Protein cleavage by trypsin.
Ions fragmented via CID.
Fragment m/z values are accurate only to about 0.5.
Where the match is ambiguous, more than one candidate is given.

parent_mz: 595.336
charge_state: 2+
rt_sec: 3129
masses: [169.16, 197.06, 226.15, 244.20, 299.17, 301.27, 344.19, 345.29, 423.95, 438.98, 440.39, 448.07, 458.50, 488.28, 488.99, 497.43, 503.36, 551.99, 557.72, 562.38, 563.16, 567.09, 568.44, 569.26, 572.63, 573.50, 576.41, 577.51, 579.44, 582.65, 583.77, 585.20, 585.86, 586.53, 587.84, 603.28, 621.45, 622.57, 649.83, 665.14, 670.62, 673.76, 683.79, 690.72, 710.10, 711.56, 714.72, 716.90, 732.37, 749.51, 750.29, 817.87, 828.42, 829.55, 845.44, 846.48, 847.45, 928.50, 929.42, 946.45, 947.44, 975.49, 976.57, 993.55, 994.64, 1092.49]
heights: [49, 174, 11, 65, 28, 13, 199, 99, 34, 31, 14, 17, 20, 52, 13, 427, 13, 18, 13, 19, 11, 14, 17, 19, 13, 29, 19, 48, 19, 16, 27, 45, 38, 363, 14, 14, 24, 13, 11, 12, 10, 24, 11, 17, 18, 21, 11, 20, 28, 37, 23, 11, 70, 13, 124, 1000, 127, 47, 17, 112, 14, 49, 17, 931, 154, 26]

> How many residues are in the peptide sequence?
10 residues long.

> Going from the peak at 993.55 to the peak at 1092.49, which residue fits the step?
The spacing comes out at 98.94. That corresponds to valine (V), residue mass 99.07.

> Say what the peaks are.
mz,ion
244.20,y2+ +PK
621.45,y5+ +YLT
749.51,y6+ +Q
846.48,y7+ +P
423.95,y7++
993.55,y8+ +F
497.43,y8++
1092.49,y9+ +V
197.06,b2+ +PV
344.19,b3+ +F
845.44,b7+
946.45,b8+ +T
975.49,y8-H2O+
488.28,y8-H2O++
928.50,b8-H2O+
169.16,a2+
586.53,precursor-H2O++
847.45,y7+ 13C
947.44,b8+ 13C
994.64,y8+ 13C

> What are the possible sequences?
PVFPQYLTPK - 99%

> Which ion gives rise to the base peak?
It is y7+ at m/z 846.48: the last 7 residues (PQYLTPK), charge 1+.